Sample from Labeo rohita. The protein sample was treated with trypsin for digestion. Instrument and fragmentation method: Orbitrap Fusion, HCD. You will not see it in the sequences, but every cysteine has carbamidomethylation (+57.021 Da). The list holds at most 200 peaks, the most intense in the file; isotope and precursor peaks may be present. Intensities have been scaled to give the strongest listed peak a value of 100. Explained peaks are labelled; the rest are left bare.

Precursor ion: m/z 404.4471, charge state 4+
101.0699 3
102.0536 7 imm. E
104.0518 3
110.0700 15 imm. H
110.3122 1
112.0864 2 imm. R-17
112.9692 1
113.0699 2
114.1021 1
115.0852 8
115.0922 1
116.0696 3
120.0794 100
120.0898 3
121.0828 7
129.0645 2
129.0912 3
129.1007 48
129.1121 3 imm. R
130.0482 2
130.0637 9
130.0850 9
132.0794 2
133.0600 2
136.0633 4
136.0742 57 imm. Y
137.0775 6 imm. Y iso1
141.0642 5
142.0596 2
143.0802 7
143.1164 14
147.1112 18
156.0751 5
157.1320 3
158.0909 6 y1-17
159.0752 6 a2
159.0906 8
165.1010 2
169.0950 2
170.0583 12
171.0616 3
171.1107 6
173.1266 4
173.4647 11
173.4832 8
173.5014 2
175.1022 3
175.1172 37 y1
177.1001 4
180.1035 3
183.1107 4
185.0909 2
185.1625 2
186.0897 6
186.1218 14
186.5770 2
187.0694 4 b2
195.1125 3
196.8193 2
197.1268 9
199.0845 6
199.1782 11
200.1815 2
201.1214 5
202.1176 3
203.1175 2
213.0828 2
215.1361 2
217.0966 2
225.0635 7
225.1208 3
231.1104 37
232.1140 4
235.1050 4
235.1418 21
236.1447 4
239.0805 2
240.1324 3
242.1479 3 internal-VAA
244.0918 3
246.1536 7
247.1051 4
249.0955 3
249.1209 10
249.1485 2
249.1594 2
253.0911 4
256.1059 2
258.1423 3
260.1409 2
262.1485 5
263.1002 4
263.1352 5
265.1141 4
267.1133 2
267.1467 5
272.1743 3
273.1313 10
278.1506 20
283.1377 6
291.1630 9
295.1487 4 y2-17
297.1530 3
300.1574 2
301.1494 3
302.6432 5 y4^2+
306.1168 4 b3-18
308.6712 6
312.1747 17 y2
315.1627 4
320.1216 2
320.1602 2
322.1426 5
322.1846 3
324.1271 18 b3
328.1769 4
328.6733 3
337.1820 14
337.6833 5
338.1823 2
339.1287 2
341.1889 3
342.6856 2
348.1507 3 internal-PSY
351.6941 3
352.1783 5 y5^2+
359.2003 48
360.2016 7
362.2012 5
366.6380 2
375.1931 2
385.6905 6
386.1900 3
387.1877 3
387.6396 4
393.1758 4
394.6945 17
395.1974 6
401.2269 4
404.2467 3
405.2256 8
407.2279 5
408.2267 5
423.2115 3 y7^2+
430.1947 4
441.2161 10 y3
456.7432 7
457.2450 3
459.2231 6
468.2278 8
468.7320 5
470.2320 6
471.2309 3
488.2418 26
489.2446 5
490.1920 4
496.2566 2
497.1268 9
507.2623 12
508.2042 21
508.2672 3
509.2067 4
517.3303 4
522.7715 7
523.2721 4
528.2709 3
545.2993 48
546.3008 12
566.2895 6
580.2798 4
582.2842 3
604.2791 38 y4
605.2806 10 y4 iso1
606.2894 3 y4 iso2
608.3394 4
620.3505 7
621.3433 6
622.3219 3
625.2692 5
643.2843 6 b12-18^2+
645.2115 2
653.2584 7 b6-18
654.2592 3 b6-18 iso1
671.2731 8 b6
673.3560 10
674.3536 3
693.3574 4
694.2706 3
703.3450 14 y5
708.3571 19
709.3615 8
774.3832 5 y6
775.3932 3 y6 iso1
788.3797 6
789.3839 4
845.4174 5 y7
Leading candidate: ADHPSYVAAVYEHR (99%)
Modified residues: none
Molecular formula: C72H103N21O22
Monoisotopic mass: 1613.7587 Da
Explained intensity: 22%
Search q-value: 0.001
Neutral mass: 1613.759 Da
Peptide ends: one end was not made by the enzyme